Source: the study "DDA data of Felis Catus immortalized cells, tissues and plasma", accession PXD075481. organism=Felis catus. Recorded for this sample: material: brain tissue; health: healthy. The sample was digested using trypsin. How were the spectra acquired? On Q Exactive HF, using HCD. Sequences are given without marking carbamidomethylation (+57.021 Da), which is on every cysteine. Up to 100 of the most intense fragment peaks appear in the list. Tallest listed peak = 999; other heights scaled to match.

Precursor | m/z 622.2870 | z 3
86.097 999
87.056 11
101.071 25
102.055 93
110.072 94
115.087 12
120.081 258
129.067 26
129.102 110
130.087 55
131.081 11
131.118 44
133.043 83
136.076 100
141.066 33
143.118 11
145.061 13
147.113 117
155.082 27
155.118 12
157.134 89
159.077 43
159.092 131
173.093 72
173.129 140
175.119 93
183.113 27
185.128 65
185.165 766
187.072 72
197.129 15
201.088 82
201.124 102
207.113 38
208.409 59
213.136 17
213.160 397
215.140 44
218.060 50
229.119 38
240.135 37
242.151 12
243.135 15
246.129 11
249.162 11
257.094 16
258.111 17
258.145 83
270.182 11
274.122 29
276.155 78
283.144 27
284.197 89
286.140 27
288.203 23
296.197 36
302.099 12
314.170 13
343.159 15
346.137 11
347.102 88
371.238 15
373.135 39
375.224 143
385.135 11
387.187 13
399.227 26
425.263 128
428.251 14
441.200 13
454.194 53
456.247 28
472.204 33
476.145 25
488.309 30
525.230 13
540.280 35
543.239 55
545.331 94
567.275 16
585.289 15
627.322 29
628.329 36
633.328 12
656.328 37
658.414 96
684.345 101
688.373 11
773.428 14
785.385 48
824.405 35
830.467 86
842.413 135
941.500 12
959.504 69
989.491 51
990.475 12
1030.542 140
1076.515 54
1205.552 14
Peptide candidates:
* LSLCGEESFGTGSDHIR (0.99)
Modified residues: only the fixed ones
Formula: C77H121N23O29S
Monoisotopic mass: 1863.8421 Da
Intensity explained: 39%
Backbone bonds with an ion: 11 of 16
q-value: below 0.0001
Protein: Phosphoglucomutase 1 (PGM1, A0ABI7YEA0)
Protein positions: 389-405
Species: Felis catus
Measured neutral mass: 1863.839 Da
What each peak is: 175.119 y1; 288.203 y2; 425.263 y3; 213.136 y3++; 627.322 y5; 314.170 y5++; 684.345 y6; 785.385 y7; 842.413 y8; 989.491 y9; 1076.515 y10; 1205.552 y11; 201.124 b2; 824.405 y8-H2O; 183.113 b2-H2O; 296.197 b3-H2O; 173.129 a2; 347.102 int CGE; 476.145 int CGEE; 86.097 immonium L/I; 102.055 immonium E; 110.072 immonium H; 120.081 immonium F; 133.043 immonium C(cam)